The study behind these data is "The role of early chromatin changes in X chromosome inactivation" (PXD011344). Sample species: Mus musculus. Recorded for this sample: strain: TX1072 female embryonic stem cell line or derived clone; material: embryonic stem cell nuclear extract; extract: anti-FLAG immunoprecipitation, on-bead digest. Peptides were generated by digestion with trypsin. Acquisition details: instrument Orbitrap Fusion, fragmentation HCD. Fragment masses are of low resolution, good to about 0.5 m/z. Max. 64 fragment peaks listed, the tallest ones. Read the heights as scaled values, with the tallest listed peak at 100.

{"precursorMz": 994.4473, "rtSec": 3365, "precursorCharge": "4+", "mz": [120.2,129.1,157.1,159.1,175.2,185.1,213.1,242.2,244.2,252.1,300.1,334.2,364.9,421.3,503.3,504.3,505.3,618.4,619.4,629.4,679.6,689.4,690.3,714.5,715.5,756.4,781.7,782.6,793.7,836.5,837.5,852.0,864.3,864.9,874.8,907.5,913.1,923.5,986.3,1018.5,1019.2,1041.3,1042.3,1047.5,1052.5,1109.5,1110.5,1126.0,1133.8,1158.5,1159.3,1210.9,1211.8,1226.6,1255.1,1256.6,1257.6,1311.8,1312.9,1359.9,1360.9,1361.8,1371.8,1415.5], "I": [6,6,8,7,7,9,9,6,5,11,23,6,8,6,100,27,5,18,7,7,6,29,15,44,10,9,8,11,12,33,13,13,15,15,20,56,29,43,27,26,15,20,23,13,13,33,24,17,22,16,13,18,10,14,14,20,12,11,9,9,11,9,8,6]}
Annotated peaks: [(175.2, "y(1)+"), (503.3, "y(5)+"), (252.1, "y(5)++"), (618.4, "y(6)+"), (689.4, "y(7)+"), (836.5, "y(8)+"), (923.5, "y(9)+"), (1052.5, "y(10)+"), (1109.5, "y(11)+"), (1256.6, "y(12)+"), (986.3, "y(18)++"), (1371.8, "y(25)++"), (185.1, "b(2)+"), (300.1, "b(3)+"), (756.4, "b(7)+"), (793.7, "b(14)++"), (864.3, "b(23)+++"), (907.5, "b(24)+++"), (1047.5, "b(28)+++"), (244.2, "y(2)-H2O+"), (157.1, "a(2)+"), (1018.5, "b(27)+++ or b(19)-H3PO4++"), (120.2, "immonium F"), (504.3, "y(5)+ isotope"), (619.4, "y(6)+ isotope"), (690.3, "y(7)+ isotope"), (837.5, "y(8)+ isotope"), (1110.5, "y(11)+ isotope"), (1257.6, "y(12)+ isotope")]
Leading candidate: SPDPEMVPRGS(+79.97)PVRHSPPELSQEEFGESFADPGSSR
Certainty: uncertain, 60%
Alternatives: SPDPEMVPRGSPVRHS(+79.97)PPELSQEEFGESFADPGSSR [outside chance, 20%]
Observed mass: 3973.760 Da